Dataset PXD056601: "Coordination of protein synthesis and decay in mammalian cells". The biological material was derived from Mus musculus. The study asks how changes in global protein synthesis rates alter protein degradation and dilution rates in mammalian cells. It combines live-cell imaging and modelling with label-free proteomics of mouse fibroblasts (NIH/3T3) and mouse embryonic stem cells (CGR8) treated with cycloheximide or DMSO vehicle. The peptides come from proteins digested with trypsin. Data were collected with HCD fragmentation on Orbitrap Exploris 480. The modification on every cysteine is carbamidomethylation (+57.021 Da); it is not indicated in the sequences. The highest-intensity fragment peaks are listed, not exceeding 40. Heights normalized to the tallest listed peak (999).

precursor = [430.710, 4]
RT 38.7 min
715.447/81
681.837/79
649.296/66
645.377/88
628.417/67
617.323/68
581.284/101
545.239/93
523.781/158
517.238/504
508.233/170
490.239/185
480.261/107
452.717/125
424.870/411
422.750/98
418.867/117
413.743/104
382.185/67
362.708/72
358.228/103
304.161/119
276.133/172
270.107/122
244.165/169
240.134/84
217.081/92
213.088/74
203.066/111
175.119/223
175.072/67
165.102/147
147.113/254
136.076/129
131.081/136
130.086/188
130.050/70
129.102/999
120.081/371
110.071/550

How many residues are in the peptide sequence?
16 residues in total.

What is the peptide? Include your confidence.
FQPDGESDESGAKKPK
Posterior probability: 99%
Competing matches: nothing close

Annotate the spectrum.
147.113 y1
244.165 y2
628.417 y6
715.447 y7
358.228 y7++
422.750 y8++
480.261 y9++
523.781 y10++
276.133 b2
545.239 b5
129.102 y1-H2O
130.086 y1-NH3
413.743 y8-H2O++
517.238 a5
270.107 internal PDG
120.081 imm. F

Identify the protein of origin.
Pumilio homolog 3 (Pum3, Q8BKS9), residues 93 to 108.